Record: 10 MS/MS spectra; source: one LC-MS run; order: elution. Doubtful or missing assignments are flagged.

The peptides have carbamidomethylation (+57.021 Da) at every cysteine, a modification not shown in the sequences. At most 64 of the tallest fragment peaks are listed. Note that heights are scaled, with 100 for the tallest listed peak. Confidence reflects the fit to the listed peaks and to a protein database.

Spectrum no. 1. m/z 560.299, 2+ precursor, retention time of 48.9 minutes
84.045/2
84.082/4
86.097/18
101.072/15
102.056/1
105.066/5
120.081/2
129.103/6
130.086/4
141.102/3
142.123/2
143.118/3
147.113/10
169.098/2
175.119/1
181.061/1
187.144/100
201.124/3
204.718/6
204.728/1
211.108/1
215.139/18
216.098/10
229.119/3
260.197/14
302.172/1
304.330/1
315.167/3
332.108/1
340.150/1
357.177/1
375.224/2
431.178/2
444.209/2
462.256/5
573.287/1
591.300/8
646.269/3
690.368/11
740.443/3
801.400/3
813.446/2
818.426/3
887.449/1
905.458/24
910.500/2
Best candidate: TLSQVDESLK
Probability correct: 60%
Close rivals: TLQSVDESLK, 10%; another sequence or form, 30%
The order of two neighbouring residues is in doubt.
Peaks accounted for, taking the likeliest candidate:
84.045 → imm E-H2O
84.082 → imm K-NH3
86.097 → imm L/I
101.072 → imm Q
102.056 → imm E
129.103 → y1-H2O
130.086 → y1-NH3
147.113 → y1
187.144 → a2
201.124 → int(LS)
215.139 → b2
216.098 → int(SQ)
260.197 → y2
302.172 → b3
315.167 → int(SQV)
332.108 → int(DES)
431.178 → int(VDES)
573.287 → y5-H2O
591.300 → y5
690.368 → y6
801.400 → y7-NH3
818.426 → y7
887.449 → y8-H2O
905.458 → y8

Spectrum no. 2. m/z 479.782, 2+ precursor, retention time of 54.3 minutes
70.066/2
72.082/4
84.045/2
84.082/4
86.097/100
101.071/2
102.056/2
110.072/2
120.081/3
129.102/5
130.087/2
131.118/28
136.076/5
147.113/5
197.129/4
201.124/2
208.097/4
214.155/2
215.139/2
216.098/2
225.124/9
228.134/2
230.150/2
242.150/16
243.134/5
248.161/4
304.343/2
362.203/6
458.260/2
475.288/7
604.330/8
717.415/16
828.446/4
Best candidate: LQLELNTK
Probability correct: 99%
Close rivals: nothing close
Explained intensity: 79%
Cleavages seen: 6 of 7
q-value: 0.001
Order not fixed by the main ion series: L1-Q2
Peaks accounted for:
84.045 → imm E-H2O
84.082 → imm K-NH3
86.097 → imm L/I
101.071 → imm Q
102.056 → imm E
129.102 → y1-H2O
130.087 → y1-NH3
147.113 → y1
214.155 → a2
215.139 → int(LE-CO)
216.098 → int(NT)
225.124 → b2-NH3
228.134 → int(LN)
230.150 → y2-H2O
242.150 → b2
243.134 → int(LE)
248.161 → y2
362.203 → y3
458.260 → y4-NH3
475.288 → y4
604.330 → y5
717.415 → y6
828.446 → y7-NH3

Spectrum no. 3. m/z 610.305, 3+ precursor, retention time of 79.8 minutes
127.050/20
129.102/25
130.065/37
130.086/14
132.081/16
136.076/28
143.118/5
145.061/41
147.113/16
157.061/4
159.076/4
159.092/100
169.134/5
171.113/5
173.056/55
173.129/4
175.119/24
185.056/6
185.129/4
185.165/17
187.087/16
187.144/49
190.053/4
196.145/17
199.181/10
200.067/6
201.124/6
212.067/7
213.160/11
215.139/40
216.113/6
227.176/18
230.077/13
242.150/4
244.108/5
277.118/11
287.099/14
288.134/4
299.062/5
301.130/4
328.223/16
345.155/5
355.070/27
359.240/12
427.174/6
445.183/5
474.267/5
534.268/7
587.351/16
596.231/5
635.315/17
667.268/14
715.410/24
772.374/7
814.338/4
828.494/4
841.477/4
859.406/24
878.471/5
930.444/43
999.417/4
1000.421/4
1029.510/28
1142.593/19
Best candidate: no confident match

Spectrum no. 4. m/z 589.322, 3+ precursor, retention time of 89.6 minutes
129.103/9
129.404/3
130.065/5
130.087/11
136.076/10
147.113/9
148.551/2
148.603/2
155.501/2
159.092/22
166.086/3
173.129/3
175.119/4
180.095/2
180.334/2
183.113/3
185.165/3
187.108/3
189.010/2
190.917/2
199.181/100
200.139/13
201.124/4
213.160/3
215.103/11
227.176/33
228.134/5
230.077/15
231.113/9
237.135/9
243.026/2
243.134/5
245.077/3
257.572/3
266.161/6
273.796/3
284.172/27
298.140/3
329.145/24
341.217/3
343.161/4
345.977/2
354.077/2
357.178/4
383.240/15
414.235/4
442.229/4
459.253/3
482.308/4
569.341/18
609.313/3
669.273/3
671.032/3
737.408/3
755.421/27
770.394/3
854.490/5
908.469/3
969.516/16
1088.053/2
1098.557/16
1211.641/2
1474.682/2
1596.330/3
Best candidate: unknown

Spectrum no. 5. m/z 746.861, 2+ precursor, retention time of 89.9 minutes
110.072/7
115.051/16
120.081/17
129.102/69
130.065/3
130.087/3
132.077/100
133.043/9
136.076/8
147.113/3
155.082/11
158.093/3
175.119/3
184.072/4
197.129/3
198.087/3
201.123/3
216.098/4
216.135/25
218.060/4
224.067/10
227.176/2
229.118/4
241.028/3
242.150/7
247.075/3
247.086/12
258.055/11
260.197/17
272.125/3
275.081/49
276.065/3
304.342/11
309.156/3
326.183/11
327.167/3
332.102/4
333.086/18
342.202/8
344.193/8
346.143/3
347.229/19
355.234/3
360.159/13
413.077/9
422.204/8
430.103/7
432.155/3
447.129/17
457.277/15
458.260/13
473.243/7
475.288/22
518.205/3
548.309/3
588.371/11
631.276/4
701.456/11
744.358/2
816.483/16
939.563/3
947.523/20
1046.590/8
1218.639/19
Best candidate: unassigned

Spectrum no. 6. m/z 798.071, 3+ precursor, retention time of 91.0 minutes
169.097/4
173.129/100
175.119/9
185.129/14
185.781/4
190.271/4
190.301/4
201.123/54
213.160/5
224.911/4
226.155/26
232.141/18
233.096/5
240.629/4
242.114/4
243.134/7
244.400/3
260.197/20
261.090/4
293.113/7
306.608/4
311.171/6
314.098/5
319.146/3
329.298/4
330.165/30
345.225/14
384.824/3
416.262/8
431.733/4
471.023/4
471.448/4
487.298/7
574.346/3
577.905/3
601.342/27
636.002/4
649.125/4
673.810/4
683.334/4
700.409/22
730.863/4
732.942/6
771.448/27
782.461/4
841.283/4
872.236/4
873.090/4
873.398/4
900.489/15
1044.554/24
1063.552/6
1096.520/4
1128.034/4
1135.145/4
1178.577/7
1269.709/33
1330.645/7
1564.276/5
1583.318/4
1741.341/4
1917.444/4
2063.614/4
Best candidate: AIGSVDSKGVASAADYEAVNAALGR
Probability correct: 90%
Close rivals: nothing close
Explained intensity: 28%
Cleavages seen: 12 of 24
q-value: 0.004
Order not fixed by the main ion series: A1-I2, G3-A14
Peaks accounted for:
175.119 → y1
185.129 → b2
232.141 → y2
311.171 → b4-H2O
345.225 → y3
416.262 → y4
487.298 → y5
601.342 → y6
700.409 → y7
730.863 → y15-H2O++
771.448 → y8
900.489 → y9
1063.552 → y10
1178.577 → y11

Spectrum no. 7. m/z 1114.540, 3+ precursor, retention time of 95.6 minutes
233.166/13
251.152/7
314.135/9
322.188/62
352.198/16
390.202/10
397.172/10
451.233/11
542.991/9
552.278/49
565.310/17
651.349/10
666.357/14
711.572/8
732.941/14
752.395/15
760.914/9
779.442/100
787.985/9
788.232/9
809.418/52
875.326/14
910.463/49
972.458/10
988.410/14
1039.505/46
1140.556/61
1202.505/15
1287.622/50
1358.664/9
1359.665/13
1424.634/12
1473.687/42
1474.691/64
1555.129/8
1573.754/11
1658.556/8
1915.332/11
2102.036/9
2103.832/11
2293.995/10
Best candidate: no reliable match

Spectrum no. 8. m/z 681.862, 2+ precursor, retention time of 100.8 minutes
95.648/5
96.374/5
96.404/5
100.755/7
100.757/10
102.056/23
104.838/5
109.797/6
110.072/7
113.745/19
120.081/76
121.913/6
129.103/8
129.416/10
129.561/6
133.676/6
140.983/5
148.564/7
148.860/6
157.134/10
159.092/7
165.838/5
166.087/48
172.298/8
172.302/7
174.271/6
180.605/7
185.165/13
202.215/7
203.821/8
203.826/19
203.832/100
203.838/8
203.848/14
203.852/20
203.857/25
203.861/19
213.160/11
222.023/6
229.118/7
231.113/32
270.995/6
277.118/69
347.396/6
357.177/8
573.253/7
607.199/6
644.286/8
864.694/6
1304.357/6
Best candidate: unidentified

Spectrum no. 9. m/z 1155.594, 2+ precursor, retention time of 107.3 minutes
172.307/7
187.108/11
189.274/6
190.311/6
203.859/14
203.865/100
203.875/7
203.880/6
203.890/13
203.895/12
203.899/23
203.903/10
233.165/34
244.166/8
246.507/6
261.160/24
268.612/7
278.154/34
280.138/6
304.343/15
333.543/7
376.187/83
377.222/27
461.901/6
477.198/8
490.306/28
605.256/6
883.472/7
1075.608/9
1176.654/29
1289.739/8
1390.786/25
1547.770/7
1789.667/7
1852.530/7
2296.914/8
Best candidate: not identified

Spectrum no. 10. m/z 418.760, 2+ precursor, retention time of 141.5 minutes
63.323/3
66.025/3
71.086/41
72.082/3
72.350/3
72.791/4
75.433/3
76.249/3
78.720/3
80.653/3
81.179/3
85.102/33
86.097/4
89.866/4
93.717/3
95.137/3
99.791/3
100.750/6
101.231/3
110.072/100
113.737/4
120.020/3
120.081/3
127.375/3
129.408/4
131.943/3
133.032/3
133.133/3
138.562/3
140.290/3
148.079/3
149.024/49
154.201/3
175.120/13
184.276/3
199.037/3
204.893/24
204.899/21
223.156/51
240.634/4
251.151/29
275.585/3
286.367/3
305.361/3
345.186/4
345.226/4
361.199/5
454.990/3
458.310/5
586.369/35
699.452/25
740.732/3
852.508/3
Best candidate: no peptide assigned

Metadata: Digested with trypsin. For these measurements the instrument was Q Exactive.